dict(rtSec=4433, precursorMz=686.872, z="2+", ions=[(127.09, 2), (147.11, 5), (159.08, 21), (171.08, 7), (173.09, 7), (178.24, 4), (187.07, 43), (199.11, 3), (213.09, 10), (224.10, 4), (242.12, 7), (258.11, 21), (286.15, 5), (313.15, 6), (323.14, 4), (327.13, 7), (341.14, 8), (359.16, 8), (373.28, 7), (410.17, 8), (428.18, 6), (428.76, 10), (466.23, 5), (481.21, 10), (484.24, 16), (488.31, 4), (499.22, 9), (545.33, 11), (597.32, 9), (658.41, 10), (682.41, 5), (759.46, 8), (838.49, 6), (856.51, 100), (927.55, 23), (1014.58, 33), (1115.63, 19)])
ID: DAATSAPTLGDLLK
ID confidence: high, 99%
PTMs: none | Molecular formula: C59H101N15O22 | Theoretical neutral mass: 1371.7246 Da | Matched intensity: 76% | Bond coverage: 11 of 13 | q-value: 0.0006 | Order not shown by the fragments: D1-A2
Annotated peaks:
y(8) 856.51
b(2) 187.07
y(10) 1014.58
y(9) 927.55
a(2) 159.08
b(3) 258.11
y(11) 1115.63
y(5) 545.33
y(6) 658.41
y(8)^2 428.76
b(6)-18 499.22
int PTLGDL 597.32
b(4)-18 341.14
y(7) 759.46
b(4) 359.16
y(3) 373.28
b(5)-18 428.18
y(1) 147.11
y(4) 488.31
int PT 199.11

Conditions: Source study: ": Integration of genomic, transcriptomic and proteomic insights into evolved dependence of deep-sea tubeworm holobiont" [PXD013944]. Sample conditions: organism: Paraescarpia echinospica with endosymbiont; material: trophosome; setting: deep-sea cold seep. The protease used was trypsin. Instrument of acquisition: LTQ Orbitrap.